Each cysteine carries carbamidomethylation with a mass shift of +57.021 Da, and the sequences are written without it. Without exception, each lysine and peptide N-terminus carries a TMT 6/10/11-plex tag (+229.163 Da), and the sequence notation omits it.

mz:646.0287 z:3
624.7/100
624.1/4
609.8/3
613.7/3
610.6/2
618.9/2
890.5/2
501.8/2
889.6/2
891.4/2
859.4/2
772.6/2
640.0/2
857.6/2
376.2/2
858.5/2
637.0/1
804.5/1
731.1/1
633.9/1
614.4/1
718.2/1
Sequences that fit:
* VM(ox)LESEREQNVK, probability 90%
PTMs: oxidation on M2
Monoisotopic mass: 1935.0501 Da
Bonds covered: 2 of 11
Protein match: Transport and Golgi organization protein 1 homolog (MIA3, Q5JRA6)
Protein positions: 1288-1299
Species: Homo sapiens
Residues whose order the peaks leave open: V1-E4, S5-E6, R7-K12
Peak labels: y6^2 at 501.8; y8^2 at 609.8

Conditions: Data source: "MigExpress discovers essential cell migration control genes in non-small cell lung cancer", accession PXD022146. Sample: Homo sapiens. Proteomes of 54 non-small cell lung cancer cell lines, classed by measured migration speed, were profiled to find genes whose expression differs between fast- and slow-migrating cells. Cell lines were multiplexed with TMT10plex together with a pooled reference, and each plex was fractionated before LC-MS. Recorded for this sample: material: cultured cells (cell lysate); medium: RPMI with 10% FBS. Proteins were proteolysed with trypsin. Fragment spectra were generated by CID and measured on Orbitrap Fusion Lumos. Expect fragment mass errors of up to 0.5 m/z.